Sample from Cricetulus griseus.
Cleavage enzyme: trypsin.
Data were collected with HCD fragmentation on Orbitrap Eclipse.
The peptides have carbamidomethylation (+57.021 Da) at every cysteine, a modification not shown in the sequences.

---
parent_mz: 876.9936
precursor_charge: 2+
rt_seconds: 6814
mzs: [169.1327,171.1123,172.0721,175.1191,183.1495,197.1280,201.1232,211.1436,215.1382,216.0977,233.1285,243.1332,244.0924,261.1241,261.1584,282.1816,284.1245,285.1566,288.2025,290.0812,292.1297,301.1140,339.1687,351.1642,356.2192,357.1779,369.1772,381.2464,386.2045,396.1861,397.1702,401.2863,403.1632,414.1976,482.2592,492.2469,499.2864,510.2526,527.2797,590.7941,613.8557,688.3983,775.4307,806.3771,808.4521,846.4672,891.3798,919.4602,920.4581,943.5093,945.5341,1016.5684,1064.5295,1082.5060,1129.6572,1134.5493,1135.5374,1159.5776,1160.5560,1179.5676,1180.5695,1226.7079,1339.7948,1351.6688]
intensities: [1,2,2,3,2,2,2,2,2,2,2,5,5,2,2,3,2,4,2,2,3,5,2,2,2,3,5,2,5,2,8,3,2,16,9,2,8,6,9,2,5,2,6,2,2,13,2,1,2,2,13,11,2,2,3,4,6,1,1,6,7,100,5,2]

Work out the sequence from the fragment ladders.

Given a precursor m/z of 876.9936 and a charge of 2+, the neutral mass equals 1751.973 Da.

The y ions, taken from the C-terminus, build up from water plus a proton (19.018):
y1 175.1191: +156.1013 = R
y2 288.2025: +113.0834 = L/I
y3 401.2863: +113.0838 = L/I
y 688.3983: +287.1120 = a gap that fits T + W (order open)
y 775.4307: +87.0324 = S
y 846.4672: +71.0365 = A
y 945.5341: +99.0669 = V
y 1016.5684: +71.0343 = A
y 1129.6572: +113.0888 = L/I
y 1226.7079: +97.0507 = P
y 1339.7948: +113.0869 = L/I
From: last y ion; to: whole peptide (MH+); difference: 413.19 = residues left unassigned

b series | from N-terminus | start H+ (1.007):
b2 171.1123: +170.1050 = a gap that fits A + V, or G + L/I (order open)
b3 285.1566: +114.0443 = N
b4 414.1976: +129.0410 = E
b5 527.2797: +113.0821 = L/I
b 808.4521: +281.1724 = residues left unassigned

These steps get as far as [170.1050]NELPLAVAS[287.1120]LLR, leaving the gaps open. Read L as L or I.

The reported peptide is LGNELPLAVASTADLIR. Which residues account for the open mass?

LG weighs 170.106, for the gap of 170.1050.
TAD weighs 287.112, for the gap of 287.1120.
Its calculated mass is 1751.978 Da, and the precursor gives 1751.973.

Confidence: 0.99
Assigned peaks: 171.1123 b2 | 172.0721 internal GN | 175.1191 y1 | 183.1495 internal LP-28 | 211.1436 internal LP | 215.1382 internal EL-28 | 216.0977 internal NE-28 | 243.1332 internal EL | 244.0924 internal NE | 282.1816 internal PLA | 285.1566 b3 | 288.2025 y2 | 301.1140 internal GNE | 357.1779 internal NEL | 381.2464 internal PLAV | 386.2045 a4 | 396.1861 b4-18 | 397.1702 b4-17 | 401.2863 y3 | 414.1976 b4 | 499.2864 y4-17 | 510.2526 b5-17 | 527.2797 b5 | 613.8557 y12^2 | 688.3983 y6 | 775.4307 y7 | 808.4521 b8 | 846.4672 y8 | 945.5341 y9 | 1016.5684 y10 | 1129.6572 y11 | 1226.7079 y12 | 1339.7948 y13